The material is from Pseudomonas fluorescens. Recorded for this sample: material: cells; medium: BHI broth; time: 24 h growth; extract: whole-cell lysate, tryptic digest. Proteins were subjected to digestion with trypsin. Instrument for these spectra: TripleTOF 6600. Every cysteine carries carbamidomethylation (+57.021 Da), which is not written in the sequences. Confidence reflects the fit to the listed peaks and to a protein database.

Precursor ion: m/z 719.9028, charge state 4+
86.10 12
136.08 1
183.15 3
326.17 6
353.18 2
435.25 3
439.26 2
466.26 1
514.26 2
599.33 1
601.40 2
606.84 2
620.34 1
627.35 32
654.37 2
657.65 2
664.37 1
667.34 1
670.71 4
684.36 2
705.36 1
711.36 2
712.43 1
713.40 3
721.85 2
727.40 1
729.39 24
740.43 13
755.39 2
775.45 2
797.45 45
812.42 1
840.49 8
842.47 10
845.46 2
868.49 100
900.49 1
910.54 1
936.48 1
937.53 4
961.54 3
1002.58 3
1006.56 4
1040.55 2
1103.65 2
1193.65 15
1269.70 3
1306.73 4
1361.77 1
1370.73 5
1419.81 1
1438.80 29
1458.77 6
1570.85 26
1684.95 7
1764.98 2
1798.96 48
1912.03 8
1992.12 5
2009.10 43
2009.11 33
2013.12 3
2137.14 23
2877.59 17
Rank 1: RVEELIGAPIDIISTGPDRNETIVLR, 99%
Calculated monoisotopic mass: 2875.5767 Da | Mass error: +1.9 ppm | Cleavages seen: 14 of 25 | Stretches of unproven order: R1-E4, P17-E21, T22-R26
Matched peaks:
* 868.49 = b8
* 1798.96 = y16
* 797.45 = b7
* 2009.10 = y18
* 627.35 = b5
* 1438.80 = p++
* 1570.85 = y14
* 729.39 = y13++
* 2137.14 = y20
* 1193.65 = b11
* 740.43 = b6
* 86.10 = imm. L/I
* 842.47 = y15++
* 840.49 = a8
* 1912.03 = y17
* 326.17 = PID internal
* 1370.73 = y12
* 1306.73 = b12
* 1269.70 = y11
* 514.26 = b4
* 1040.55 = y19++
* 601.40 = y5
* 606.84 = y10++
* 712.43 = y6-H2O
* 1419.81 = b13